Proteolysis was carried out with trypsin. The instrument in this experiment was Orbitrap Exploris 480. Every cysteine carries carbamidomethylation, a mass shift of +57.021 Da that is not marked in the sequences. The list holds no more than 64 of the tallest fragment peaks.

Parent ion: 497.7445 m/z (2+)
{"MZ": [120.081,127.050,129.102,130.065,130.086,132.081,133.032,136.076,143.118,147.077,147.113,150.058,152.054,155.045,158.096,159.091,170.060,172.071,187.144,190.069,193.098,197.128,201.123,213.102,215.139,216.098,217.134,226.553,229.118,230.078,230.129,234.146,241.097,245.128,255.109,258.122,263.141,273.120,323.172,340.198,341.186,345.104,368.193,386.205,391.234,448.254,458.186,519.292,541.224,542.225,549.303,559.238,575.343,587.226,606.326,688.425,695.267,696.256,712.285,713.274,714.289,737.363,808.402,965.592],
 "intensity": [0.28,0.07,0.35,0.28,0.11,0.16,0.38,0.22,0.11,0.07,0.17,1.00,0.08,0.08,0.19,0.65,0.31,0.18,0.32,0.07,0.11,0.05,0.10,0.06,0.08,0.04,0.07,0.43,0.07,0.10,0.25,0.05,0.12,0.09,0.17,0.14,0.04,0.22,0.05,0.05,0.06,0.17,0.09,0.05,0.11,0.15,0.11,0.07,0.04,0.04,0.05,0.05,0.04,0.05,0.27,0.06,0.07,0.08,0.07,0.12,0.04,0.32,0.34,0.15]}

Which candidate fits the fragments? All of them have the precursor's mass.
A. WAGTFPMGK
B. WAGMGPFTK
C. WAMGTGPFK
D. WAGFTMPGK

It's C: WAMGTGPFK.

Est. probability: 99%
Assignments:
* 147.113 = y1
* 391.234 = y3
* 448.254 = y4
* 549.303 = y5
* 606.326 = y6
* 737.363 = y7
* 808.402 = y8
* 258.122 = b2
* 129.102 = y1-H2O
* 130.086 = y1-NH3
* 230.129 = a2
* 216.098 = int(GTG)
* 120.081 = F immonium
* 159.091 = W immonium